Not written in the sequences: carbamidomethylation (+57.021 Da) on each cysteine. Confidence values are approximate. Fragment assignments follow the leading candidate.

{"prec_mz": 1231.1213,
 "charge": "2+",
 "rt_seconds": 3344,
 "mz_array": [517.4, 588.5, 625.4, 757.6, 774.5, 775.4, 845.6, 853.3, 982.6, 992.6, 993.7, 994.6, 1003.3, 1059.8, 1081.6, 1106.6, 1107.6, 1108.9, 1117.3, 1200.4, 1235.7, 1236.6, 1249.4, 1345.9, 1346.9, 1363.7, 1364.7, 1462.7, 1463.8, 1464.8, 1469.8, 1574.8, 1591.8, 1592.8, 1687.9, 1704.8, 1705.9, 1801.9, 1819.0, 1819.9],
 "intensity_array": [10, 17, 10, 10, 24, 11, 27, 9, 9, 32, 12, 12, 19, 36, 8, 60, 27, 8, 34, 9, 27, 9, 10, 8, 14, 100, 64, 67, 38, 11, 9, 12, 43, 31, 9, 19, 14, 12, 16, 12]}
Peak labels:
y4	517.4
y5 +A	588.5
y7 +GE	774.5
y8 +A	845.6
y9 +F	992.6
y10 +N	1106.6
y11 +E	1235.7
y12 +K	1363.7
y13 +V	1462.7
y14 +E	1591.8
y15 +L	1704.8
y16 +N	1819.0
y17^2+ +W	1003.3
y18^2+ +I	1059.8
y19^2+ +D	1117.3
b6	757.6
b12	1469.8
b14 +FA	1687.9
y14-17	1574.8
y16-17	1801.9
b5-18	625.4
b7-17	853.3
b8-17	982.6
b9-17	1081.6
y7 iso1	775.4
y9 iso1	993.7
y10 iso1	1107.6
y11 iso1	1236.6
y12 iso1	1364.7
y13 iso1	1463.8
y14 iso1	1592.8
y15 iso1	1705.9
y16 iso1	1819.9
Candidates:
1. IDDIWNLEVKENFAGEATLQR: near certain
Formula: C109H169N29O36; Theoretical neutral mass: 2460.2285 Da; Precursor error: -0.2 ppm; Share of listed intensity explained: 92%; Cleavages seen: 15 of 20; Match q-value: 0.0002; Source protein: Apolipoprotein B-100 (APOB, P04114); Taxon: Homo sapiens; Measured neutral mass: 2460.228 Da; Residues whose order the peaks leave open: I1-D2, G15-E16, T18-R21

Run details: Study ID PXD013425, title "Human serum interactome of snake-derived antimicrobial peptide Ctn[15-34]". The sample derives from Homo sapiens. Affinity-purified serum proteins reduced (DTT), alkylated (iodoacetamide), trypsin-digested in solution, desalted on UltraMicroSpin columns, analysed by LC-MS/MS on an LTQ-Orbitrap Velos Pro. Protein cleavage by trypsin. Acquisition details: instrument LTQ Orbitrap Velos, fragmentation CID. Fragment masses are of low resolution, good to about 0.5 m/z.